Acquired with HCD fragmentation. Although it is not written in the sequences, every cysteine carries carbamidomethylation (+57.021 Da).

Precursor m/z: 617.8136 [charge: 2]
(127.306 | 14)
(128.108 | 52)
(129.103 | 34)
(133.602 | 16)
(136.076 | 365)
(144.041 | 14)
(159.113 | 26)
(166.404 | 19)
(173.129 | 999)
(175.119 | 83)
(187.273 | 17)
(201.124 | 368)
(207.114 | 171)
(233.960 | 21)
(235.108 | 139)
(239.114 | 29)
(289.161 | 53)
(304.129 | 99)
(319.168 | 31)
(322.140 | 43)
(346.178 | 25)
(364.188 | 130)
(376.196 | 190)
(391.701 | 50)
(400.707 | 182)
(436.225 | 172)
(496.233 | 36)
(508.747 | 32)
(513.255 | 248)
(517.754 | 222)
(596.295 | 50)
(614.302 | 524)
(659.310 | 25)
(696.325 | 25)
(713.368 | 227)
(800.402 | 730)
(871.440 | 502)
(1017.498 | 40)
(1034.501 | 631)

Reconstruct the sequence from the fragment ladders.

Charge 2+ and m/z 617.8136 put the neutral mass of the precursor at 1233.613 Da.

y-ion ladder, read starting at the C-terminus, from H2O plus a proton (19.018):
y1 175.119: +156.101 = R
y2 289.161: +114.042 = N
y3 376.196: +87.035 = S
y4 513.255: +137.059 = H
y5 614.302: +101.047 = T
y6 713.368: +99.066 = V
y7 800.402: +87.034 = S
y8 871.440: +71.038 = A
y9 1034.501: +163.061 = Y
Mass difference, last y ion to MH+: 200.12 = a gap that fits L/I + S, or T + V (order open)

b series (read from the N-terminus; start 1.007, a proton):
b2 201.124: +200.117 = a gap that fits L/I + S, or T + V (order open)
b3 364.188: +163.064 = Y

That gives (200.117 Da)YASVTHSNR; these steps do not settle the rest.

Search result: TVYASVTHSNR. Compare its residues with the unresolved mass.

200.117: TV, 200.116 by calculation
Its calculated mass is 1233.610 Da, and the precursor gives 1233.613.

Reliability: 0.99
Fragment matches:
immonium Y	136.08
a2	173.13
y1	175.12
b2	201.12
YA-CO internal	207.11
YA internal	235.11
TH internal	239.11
y2	289.16
YAS-H2O internal	304.13
YAS internal	322.14
b3-H2O	346.18
b3	364.19
y3	376.20
y7-H2O++	391.70
y7++	400.71
y8++	436.23
y4-NH3	496.23
y9-H2O++	508.75
y4	513.26
y9++	517.75
y5-H2O	596.30
y5	614.30
y6	713.37
y7	800.40
y8	871.44
y9	1034.50